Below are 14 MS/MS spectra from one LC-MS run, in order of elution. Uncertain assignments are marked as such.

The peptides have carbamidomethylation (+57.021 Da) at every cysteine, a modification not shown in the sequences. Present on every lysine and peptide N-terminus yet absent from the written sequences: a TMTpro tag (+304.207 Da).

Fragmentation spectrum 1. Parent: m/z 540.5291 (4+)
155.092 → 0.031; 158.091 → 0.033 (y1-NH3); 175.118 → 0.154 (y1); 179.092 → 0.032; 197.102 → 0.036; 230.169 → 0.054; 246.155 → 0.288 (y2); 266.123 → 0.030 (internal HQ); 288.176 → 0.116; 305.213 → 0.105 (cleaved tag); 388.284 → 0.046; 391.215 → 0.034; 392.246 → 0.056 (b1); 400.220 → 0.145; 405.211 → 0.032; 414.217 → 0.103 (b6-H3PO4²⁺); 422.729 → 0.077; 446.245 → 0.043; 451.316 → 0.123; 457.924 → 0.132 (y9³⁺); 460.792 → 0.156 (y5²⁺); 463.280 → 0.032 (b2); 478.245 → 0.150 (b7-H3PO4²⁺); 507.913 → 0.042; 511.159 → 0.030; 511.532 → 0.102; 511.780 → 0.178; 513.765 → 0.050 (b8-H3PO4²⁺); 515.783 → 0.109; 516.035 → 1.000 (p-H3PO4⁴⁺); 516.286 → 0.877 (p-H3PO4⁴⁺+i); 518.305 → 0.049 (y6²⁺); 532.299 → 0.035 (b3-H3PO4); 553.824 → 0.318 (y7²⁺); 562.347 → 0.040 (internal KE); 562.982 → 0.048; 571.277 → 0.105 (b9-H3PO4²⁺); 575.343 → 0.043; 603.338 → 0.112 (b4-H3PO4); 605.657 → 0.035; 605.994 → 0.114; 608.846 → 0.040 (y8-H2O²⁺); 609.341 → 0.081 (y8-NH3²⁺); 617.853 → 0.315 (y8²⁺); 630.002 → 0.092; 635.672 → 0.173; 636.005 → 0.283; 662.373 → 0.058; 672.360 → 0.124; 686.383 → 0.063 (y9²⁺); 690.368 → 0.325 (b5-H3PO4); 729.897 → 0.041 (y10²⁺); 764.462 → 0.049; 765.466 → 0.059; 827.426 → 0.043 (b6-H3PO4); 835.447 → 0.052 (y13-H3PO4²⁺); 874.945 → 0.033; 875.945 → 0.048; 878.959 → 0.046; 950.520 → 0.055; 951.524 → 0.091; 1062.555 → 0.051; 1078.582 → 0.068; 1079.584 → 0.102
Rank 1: SAS[Phospho]ASHQADIKEAR (95%)
Mods: phosphorylation on S3 | Matched intensity: 63% | Bonds covered: 10 of 13

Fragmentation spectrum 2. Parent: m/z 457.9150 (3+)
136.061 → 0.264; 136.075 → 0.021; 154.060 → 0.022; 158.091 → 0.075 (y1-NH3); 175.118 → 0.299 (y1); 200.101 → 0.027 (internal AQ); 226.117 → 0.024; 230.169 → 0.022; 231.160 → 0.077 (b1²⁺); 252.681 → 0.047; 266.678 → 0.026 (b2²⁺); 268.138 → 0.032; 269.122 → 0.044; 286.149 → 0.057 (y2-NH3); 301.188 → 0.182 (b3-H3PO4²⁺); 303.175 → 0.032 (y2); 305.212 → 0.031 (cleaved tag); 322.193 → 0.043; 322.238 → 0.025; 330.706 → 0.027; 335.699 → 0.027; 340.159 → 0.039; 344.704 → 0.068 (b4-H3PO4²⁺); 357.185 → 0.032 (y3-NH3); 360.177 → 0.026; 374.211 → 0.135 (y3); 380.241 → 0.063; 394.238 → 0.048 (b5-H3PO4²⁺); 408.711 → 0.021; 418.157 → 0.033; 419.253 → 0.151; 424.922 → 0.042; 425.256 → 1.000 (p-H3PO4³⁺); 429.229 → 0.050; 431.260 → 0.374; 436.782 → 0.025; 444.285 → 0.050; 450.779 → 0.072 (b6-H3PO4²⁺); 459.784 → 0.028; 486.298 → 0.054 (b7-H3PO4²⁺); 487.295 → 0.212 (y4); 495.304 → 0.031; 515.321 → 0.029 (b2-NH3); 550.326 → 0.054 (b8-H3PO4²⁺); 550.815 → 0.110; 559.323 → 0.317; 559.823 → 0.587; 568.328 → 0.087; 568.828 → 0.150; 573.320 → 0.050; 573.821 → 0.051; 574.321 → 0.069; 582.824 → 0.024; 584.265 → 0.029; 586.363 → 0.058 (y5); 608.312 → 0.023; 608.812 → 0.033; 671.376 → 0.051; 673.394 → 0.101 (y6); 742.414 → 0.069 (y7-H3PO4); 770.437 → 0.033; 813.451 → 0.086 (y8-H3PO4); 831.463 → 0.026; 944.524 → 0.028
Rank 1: RAS[Phospho]SVLAQR (99%)
Mods: phosphorylation on S3 | Matched intensity: 47% | Bonds covered: 8 of 8

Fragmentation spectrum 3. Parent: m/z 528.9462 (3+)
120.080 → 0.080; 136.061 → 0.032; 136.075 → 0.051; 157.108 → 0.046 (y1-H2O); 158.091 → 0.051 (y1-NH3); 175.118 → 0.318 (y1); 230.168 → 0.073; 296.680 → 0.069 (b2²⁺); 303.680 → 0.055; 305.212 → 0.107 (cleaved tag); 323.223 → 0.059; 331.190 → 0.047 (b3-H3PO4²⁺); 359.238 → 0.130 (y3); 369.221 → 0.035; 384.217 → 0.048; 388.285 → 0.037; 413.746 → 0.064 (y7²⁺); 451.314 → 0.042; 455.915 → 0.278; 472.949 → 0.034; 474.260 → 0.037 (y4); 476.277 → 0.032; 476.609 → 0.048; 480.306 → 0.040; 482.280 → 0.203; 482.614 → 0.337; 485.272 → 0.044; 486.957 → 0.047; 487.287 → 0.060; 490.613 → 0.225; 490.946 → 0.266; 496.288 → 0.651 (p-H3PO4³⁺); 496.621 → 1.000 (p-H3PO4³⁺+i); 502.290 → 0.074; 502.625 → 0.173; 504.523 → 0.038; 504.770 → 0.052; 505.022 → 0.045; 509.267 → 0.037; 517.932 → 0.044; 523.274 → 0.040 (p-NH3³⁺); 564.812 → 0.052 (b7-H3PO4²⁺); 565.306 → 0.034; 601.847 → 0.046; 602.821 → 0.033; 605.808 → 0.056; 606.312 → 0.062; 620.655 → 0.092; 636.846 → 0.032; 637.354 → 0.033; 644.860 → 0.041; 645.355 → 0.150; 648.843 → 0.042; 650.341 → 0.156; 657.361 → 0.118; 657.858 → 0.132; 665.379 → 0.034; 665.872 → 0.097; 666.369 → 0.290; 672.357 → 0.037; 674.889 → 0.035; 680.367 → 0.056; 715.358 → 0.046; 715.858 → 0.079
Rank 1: MRS[Phospho]PVRDLAR (99%)
Mods: phosphorylation on S3 | Matched intensity: 38% | Bonds covered: 5 of 9

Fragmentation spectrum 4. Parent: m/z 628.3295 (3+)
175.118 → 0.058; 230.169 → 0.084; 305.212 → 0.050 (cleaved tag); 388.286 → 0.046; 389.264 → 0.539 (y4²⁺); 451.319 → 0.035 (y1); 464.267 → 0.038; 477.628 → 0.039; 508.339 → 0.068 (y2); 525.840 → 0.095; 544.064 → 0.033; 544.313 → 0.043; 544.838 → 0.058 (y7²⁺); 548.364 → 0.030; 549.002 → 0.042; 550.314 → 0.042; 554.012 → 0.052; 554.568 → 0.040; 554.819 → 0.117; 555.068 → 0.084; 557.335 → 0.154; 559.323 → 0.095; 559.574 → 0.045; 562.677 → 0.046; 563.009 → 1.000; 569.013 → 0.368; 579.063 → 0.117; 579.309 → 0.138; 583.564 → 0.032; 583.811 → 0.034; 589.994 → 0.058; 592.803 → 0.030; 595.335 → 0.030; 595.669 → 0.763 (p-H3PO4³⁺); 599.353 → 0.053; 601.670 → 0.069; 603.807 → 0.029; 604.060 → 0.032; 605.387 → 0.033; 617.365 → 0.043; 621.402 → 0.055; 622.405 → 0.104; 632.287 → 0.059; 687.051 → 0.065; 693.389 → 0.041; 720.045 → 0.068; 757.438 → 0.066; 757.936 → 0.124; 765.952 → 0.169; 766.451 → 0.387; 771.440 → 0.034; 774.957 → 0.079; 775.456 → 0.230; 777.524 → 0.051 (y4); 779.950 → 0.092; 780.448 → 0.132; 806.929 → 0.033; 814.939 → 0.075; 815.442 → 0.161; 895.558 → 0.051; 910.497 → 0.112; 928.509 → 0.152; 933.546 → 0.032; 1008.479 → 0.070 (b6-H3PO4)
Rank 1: S[Phospho]RS[Phospho]PVDLRGK (90%)
Mods: phosphorylation on S1 and phosphorylation on S3 | Matched intensity: 23% | Bonds covered: 4 of 9

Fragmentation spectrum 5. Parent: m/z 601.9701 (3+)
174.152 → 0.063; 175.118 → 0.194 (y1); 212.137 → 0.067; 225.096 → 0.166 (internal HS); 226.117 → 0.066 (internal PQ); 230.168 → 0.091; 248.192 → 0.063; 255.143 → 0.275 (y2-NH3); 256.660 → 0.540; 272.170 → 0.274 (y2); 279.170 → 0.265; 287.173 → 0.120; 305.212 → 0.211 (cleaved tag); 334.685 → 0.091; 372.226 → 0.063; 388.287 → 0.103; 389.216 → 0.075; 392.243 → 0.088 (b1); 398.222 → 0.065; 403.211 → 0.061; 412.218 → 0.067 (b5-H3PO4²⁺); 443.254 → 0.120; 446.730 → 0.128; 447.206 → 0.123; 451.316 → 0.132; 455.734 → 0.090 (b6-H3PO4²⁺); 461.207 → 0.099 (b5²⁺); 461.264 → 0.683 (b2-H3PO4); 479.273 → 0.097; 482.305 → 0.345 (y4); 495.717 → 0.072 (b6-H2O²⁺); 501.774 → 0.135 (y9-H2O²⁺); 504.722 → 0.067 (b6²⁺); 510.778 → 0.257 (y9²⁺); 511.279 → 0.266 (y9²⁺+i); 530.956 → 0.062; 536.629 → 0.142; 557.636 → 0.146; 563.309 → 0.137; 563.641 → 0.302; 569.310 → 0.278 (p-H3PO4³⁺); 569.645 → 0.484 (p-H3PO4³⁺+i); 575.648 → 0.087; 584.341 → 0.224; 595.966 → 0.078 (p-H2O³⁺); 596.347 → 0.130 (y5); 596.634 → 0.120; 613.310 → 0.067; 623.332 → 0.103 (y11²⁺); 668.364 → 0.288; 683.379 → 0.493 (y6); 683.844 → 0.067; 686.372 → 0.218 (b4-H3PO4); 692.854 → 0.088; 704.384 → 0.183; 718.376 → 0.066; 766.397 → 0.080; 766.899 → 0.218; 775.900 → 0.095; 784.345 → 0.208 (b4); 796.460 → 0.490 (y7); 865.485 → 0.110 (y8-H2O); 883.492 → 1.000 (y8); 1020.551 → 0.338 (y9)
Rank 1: SS[Phospho]PQHSLSNPLPR (98%)
Mods: phosphorylation on S2 | Matched intensity: 61% | Bonds covered: 10 of 12

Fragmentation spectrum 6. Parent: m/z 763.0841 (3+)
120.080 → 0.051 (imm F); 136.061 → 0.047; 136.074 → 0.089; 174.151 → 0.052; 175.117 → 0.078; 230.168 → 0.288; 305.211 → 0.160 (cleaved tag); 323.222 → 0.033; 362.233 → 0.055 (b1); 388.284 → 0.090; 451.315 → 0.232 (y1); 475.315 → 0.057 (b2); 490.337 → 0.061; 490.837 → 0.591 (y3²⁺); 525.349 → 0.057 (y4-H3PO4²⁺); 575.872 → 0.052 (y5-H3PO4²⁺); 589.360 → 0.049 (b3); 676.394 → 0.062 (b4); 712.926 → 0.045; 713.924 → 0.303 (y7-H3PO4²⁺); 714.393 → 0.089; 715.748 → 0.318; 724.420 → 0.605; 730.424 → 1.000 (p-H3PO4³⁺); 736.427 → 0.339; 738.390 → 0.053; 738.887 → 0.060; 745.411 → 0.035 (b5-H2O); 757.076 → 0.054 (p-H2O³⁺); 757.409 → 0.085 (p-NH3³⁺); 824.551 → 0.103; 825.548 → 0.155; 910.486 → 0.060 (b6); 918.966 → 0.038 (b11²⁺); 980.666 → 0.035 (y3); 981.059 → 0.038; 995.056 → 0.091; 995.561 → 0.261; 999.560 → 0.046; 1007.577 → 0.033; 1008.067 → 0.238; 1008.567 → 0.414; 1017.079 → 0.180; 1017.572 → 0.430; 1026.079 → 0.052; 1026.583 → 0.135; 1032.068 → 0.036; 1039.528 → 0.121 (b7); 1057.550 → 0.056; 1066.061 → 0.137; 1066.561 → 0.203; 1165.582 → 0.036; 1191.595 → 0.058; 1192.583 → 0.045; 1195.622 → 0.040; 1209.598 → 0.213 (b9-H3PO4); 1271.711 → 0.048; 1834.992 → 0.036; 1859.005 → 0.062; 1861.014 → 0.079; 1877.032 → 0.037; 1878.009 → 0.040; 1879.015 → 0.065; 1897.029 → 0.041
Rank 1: GLNSSFETS[Phospho]PKK (98%)
Mods: phosphorylation on S9 | Matched intensity: 38% | Bonds covered: 8 of 11

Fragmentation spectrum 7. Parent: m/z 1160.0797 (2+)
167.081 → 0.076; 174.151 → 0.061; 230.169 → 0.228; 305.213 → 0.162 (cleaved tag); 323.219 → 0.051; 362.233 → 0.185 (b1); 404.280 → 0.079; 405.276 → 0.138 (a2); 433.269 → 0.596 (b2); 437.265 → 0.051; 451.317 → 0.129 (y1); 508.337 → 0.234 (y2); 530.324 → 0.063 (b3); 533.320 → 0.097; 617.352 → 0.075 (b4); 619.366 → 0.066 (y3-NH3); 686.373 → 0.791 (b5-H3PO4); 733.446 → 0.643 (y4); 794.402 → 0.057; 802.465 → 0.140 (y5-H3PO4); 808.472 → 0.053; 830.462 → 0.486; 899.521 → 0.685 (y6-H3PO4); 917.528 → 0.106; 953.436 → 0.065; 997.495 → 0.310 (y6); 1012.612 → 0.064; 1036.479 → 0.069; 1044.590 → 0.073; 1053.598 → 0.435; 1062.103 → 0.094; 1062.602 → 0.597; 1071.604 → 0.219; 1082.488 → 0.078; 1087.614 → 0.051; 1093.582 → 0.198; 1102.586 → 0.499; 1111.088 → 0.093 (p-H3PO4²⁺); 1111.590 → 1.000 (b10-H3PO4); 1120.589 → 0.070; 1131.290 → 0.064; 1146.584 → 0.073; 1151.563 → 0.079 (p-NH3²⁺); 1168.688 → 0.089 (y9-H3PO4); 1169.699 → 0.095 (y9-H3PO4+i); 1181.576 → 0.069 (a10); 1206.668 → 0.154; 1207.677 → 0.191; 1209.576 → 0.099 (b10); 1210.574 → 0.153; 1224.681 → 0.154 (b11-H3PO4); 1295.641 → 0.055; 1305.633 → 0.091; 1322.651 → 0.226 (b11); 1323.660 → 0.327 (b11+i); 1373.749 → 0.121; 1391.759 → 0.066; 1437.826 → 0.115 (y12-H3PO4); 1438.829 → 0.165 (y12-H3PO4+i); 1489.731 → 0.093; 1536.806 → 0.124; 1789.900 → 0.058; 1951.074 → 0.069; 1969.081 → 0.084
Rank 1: GAPSS[Phospho]PATGVLPS[Phospho]PQGK (98%)
Mods: phosphorylation on S5 and phosphorylation on S13 | Matched intensity: 56% | Bonds covered: 9 of 16

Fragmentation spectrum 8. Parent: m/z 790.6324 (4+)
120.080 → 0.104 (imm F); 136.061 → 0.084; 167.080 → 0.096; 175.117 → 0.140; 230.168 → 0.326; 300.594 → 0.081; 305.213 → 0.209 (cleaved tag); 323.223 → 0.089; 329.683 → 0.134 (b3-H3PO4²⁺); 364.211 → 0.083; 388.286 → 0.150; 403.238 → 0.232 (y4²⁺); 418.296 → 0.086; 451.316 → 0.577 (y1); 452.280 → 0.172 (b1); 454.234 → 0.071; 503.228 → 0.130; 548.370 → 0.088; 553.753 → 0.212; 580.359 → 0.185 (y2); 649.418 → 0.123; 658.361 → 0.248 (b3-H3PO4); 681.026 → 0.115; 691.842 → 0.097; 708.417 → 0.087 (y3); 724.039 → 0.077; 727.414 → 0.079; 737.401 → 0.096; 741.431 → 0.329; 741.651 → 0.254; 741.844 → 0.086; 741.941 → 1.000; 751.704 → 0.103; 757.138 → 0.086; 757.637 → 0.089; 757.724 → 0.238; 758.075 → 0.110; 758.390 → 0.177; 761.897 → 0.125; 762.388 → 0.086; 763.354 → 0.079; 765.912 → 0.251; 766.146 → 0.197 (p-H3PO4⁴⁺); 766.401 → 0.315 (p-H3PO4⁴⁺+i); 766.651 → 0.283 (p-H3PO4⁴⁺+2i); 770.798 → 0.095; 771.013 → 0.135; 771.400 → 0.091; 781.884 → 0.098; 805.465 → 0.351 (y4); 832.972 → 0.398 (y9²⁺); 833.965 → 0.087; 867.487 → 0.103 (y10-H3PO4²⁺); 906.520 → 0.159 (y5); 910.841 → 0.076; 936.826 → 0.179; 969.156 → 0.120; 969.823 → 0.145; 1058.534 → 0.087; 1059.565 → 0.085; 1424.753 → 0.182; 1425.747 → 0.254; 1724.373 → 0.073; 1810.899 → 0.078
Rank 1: FHS[Phospho]PSTTWS[Phospho]PNKDTPQEK (85%); alternatively FHS[Phospho]PS[Phospho]TTWSPNKDTPQEK (5%)
Mods: phosphorylation on S3 and phosphorylation on S9 | Matched intensity: 35% | Bonds covered: 7 of 17

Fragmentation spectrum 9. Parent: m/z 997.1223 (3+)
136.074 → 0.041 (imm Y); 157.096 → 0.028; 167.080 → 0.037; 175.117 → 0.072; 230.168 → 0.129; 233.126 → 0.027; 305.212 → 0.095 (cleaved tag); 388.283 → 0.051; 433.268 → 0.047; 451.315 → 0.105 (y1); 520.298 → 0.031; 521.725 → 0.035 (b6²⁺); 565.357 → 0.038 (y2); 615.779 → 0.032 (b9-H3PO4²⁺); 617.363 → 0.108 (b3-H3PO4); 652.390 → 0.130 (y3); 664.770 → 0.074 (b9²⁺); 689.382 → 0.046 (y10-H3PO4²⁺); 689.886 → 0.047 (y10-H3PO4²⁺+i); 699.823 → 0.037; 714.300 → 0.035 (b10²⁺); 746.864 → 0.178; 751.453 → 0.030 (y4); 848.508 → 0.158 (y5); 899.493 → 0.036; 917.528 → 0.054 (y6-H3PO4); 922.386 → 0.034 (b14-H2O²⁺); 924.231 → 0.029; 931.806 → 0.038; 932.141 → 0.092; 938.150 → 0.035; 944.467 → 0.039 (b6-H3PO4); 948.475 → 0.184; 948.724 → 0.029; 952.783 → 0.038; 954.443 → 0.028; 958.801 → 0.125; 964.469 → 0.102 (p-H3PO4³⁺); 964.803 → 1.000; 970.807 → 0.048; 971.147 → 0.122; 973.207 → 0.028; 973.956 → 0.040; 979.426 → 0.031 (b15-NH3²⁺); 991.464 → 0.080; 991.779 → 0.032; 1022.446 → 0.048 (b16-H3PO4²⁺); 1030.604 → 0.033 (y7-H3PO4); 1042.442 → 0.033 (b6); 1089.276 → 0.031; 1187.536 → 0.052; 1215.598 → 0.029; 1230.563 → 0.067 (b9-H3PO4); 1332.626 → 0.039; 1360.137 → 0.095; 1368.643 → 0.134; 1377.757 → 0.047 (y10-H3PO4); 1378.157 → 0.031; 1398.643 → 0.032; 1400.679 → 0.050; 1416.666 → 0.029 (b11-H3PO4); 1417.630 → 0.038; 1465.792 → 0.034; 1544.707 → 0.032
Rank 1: RSS[Phospho]PDDGNDVSPYSLS[Phospho]PVSNK (65%); alternatively RS[Phospho]SPDDGNDVSPYSLS[Phospho]PVSNK (15%); alternatively RSS[Phospho]PDDGNDVSPYS[Phospho]LSPVSNK (15%)

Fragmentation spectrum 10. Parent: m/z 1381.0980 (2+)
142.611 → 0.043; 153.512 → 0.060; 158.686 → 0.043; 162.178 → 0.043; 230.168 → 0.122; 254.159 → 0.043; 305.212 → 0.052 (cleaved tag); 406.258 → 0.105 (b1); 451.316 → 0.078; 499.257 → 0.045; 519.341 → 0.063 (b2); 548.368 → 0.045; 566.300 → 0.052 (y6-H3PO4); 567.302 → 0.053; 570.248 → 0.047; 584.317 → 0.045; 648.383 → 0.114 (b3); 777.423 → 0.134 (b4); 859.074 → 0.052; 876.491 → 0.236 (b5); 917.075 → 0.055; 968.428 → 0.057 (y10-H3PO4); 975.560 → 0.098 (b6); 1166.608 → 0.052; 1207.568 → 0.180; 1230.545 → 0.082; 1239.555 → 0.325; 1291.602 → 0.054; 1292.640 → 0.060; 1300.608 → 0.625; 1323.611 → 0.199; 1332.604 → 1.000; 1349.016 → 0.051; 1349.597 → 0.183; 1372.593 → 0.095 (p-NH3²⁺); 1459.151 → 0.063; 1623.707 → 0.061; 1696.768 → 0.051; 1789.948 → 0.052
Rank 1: TLEEVVM[Oxidation]AEEEDEGTDRPGS[Phospho]PA (75%); alternatively TLEEVVM[Oxidation]AEEEDEGT[Phospho]DRPGSPA (15%)

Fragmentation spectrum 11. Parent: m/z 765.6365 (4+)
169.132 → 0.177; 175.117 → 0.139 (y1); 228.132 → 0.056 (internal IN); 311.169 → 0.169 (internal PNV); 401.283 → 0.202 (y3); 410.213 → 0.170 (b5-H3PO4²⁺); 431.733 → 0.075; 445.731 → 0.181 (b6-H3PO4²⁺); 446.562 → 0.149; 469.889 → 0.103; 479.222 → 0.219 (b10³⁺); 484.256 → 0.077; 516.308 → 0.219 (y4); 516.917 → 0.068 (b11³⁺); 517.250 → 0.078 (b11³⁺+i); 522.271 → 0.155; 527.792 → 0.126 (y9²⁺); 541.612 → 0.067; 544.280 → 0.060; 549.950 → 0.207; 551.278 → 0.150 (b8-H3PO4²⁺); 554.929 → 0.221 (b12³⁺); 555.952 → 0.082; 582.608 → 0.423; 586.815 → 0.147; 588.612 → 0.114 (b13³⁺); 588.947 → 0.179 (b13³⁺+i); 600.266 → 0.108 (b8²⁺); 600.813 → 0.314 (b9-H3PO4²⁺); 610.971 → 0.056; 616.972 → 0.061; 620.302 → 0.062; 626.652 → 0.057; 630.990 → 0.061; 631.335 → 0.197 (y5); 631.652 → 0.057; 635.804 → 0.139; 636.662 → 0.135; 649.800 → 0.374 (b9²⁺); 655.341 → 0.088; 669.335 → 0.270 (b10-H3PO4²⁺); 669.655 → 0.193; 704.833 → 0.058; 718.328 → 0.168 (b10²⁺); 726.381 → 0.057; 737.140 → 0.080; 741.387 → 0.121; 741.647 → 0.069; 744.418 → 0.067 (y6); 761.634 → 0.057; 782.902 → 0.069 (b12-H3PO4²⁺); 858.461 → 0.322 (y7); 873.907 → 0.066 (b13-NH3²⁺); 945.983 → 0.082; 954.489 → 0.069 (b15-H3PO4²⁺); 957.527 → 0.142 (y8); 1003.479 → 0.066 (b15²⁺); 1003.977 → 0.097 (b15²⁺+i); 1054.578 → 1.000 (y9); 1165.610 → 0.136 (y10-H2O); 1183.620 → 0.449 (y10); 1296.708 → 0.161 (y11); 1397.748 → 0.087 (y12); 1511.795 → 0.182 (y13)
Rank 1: DRSSS[Phospho]APNVHINTIEPVNIDDLIR (45%); alternatively DRSS[Phospho]SAPNVHINTIEPVNIDDLIR (30%); alternatively DRS[Phospho]SSAPNVHINTIEPVNIDDLIR (25%)

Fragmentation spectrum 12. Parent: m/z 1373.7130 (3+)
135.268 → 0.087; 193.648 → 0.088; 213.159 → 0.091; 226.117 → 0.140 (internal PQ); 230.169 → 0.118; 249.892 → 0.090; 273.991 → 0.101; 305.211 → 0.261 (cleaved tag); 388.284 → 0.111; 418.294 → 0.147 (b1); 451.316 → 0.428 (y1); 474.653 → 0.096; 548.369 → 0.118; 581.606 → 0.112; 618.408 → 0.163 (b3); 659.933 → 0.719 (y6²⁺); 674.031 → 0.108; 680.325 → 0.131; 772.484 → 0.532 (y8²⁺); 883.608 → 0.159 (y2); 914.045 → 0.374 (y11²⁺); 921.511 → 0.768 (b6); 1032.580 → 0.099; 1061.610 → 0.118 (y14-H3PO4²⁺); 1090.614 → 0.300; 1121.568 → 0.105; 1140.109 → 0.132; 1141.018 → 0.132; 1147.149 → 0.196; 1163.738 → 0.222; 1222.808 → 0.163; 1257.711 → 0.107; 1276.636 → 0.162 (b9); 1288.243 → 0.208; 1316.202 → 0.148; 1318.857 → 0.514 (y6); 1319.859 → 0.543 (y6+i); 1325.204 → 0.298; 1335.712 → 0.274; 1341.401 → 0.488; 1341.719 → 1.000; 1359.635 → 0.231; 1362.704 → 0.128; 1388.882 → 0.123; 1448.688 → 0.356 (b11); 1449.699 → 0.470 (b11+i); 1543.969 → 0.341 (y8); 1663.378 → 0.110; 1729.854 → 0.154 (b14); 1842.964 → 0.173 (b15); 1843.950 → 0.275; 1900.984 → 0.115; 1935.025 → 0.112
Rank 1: LSLTSDPEEGDPLALGPES[Phospho]PGEPQPPQLKK (90%)
Mods: phosphorylation on S19 | Matched intensity: 51% | Bonds covered: 12 of 29

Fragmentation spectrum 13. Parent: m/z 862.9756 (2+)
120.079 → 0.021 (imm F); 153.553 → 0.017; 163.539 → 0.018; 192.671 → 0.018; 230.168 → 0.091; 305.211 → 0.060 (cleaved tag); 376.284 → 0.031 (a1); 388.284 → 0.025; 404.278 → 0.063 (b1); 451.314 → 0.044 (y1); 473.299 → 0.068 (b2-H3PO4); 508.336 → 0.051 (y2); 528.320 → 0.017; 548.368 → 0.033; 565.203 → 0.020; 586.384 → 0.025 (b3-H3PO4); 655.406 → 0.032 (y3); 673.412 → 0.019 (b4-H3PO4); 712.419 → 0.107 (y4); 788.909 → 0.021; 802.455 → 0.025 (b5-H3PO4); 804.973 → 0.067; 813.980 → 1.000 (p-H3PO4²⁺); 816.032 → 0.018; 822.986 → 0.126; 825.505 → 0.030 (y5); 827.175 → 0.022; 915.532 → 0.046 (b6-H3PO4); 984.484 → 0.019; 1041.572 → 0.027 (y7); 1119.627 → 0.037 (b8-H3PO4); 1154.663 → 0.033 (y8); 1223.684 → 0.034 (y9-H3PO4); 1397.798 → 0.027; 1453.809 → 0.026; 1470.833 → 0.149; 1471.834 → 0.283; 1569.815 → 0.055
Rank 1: VS[Phospho]LSEIGFGK (99%)
Mods: phosphorylation on S2 | Matched intensity: 63% | Bonds covered: 8 of 9

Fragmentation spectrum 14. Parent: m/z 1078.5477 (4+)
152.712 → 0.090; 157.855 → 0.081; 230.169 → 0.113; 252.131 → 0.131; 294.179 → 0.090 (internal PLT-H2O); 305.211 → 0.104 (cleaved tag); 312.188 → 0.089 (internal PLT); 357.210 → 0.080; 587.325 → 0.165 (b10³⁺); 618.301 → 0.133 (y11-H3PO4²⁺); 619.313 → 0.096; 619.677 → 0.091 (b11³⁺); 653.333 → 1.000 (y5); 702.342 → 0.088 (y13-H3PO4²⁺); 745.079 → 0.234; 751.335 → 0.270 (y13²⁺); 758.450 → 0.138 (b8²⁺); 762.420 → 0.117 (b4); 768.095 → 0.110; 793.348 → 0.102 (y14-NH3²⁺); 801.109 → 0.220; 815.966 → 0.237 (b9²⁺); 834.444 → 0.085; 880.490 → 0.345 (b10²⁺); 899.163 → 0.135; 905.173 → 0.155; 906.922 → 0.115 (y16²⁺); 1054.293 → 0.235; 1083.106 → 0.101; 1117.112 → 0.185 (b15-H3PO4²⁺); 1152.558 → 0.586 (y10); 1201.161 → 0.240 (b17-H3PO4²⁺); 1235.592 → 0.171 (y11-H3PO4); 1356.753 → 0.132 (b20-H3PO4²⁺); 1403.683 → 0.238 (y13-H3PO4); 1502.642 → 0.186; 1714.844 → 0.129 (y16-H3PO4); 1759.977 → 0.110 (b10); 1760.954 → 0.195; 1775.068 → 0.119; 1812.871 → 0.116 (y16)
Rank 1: ESQLAHIKDEPPPLS[Phospho]PAPLTPAT[Phospho]PSSLDPFFSR (90%)
Mods: phosphorylation on S15 and phosphorylation on T23 | Matched intensity: 68% | Bonds covered: 9 of 32

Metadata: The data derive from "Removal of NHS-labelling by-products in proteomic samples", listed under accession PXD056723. The study's record names Homo sapiens and Bos taurus. Conditions of this sample: strain: Expi293; material: cell line tryptic peptides; treatment: pooled quench conditions; extract: phosphopeptide enriched (Zr IMAC); pooled channels: Tris, hydroxylamine, methylamine quench. Protease used: trypsin. Fragmentation: HCD; instrument: Orbitrap Ascend.